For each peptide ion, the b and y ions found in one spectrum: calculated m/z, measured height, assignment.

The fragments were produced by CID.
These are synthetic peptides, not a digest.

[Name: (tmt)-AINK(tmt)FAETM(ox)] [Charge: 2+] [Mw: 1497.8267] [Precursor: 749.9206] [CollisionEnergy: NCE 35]
|Ion m/z|RelativeIntensity|Ion|
|:---|:---|:---|
|267.101|20|y2|
|301.207|130|b1|
|414.291|100|b2|
|443.300|120|b4++|
|486.257|20|y6++|
|516.834|240|b5++|
|528.334|60|b3|
|543.279|20|y7++|
|552.352|310|b6++|
|599.821|40|y8++|
|614.249|50|y5|
|616.874|579|b7++|
|667.398|999|b8++|
|885.592|70|b4|
|971.507|20|y6|
|1032.661|40|b5|
|1085.550|70|y7|
|1103.698|50|b6|
|1198.634|50|y8|
|1232.740|50|b7|
|1333.788|10|b8|

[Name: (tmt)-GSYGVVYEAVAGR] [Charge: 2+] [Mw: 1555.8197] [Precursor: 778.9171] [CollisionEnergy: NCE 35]
|Ion m/z|RelativeIntensity|Ion|
|:---|:---|:---|
|232.140|10|y2|
|287.192|120|b1|
|303.178|50|y3|
|374.224|190|b2|
|402.246|70|y4|
|432.732|10|y8++|
|473.283|849|y5|
|510.777|20|y10++|
|537.287|230|b3|
|592.309|10|y11++|
|594.308|380|b4|
|602.326|160|y6|
|693.377|879|b5|
|765.389|330|y7|
|792.445|999|b6|
|864.457|509|y8|
|955.509|310|b7|
|963.526|150|y9|
|1020.547|529|y10|
|1084.551|779|b8|
|1155.588|410|b9|
|1183.611|290|y11|
|1254.657|310|b10|
|1270.643|200|y12|
|1325.694|100|b11|
|1382.715|170|b12|

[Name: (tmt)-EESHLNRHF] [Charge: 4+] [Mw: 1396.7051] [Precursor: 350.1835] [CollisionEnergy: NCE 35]
|Ion m/z|RelativeIntensity|Ion|
|:---|:---|:---|
|166.086|180|y1|
|230.127|30|y3++|
|287.148|10|y4++|
|303.145|20|y2|
|304.160|959|y7+++|
|343.690|120|y5++|
|356.677|50|b4++|
|359.213|210|b1|
|365.863|40|b7+++|
|412.220|999|y6++|
|455.736|90|y7++|
|470.240|30|b6++|
|488.255|380|b2|
|520.257|20|y8++|
|548.291|140|b7++|
|573.289|20|y4|
|575.287|50|b3|
|686.373|10|y5|

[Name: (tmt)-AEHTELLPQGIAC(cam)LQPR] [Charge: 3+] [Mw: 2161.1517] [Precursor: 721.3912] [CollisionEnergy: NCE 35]
|Ion m/z|RelativeIntensity|Ion|
|:---|:---|:---|
|272.172|60|y2|
|334.682|20|b4++|
|399.203|180|b5++|
|400.230|40|y3|
|430.250|10|b2|
|455.745|659|b6++|
|512.287|450|b7++|
|560.814|30|b8++|
|567.309|20|b3|
|570.303|999|y10++|
|624.843|50|b9++|
|626.845|40|y11++|
|653.354|90|b10++|
|673.345|70|y5|
|709.896|110|b11++|
|744.382|120|y6|
|745.414|130|b12++|
|797.399|20|b5|
|825.430|30|b13++|
|857.466|30|y7|
|881.972|70|b14++|
|910.483|50|b6|
|914.488|90|y8|
|946.001|300|b15++|
|1023.567|400|b7|
|1042.546|20|y9|
|1139.599|420|y10|
|1252.683|10|y11|

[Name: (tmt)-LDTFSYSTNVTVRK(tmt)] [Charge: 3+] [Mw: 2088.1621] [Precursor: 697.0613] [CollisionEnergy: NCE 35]
|Ion m/z|RelativeIntensity|Ion|
|:---|:---|:---|
|316.226|21|y3++|
|343.254|86|b1|
|366.750|11|y4++|
|376.276|172|y1|
|416.284|21|y5++|
|458.281|408|b2|
|473.306|43|y6++|
|523.830|43|y7++|
|532.377|32|y2|
|559.329|86|b3|
|567.346|75|y8++|
|631.445|43|y3|
|648.877|86|y9++|
|706.397|75|b4|
|732.493|75|y4|
|765.927|107|y11++|
|793.429|161|b5|
|816.451|999|y12++|
|831.561|32|y5|
|857.454|172|b13++|
|873.965|462|y13++|
|945.604|86|y6|
|956.493|97|b6|
|1043.525|43|b7|
|1046.652|32|y7|
|1133.684|54|y8|
|1144.572|21|b8|
|1258.615|43|b9|
|1296.747|21|y9|
|1357.684|21|b10|
|1383.779|21|y10|

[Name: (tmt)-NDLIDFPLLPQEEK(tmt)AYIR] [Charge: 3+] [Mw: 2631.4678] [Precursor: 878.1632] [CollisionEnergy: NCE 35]
|Ion m/z|RelativeIntensity|Ion|
|:---|:---|:---|
|344.213|20|b1|
|440.284|50|y5++|
|459.240|220|b2|
|504.806|60|y6++|
|522.303|40|y4|
|572.324|110|b3|
|681.883|519|y9++|
|685.408|110|b4|
|738.425|110|y10++|
|794.967|20|y11++|
|800.435|689|b5|
|843.493|140|y12++|
|879.561|10|y5|
|917.027|999|y13++|
|947.504|340|b6|
|974.541|130|y14++|
|1008.604|30|y6|
|1031.083|80|y15++|
|1044.556|10|b7|
|1056.093|20|b14++|
|1087.625|280|y16++|
|1091.612|40|b15++|
|1137.646|30|y7|
|1145.138|20|y17++|
|1157.640|140|b8|
|1173.143|60|b16++|
|1229.685|80|b17++|
|1265.705|20|y8|
|1270.724|140|b9|
|1362.758|509|y9|
|1475.842|50|y10|
|1588.926|10|y11|
|1685.979|40|y12|
|1753.921|10|b13|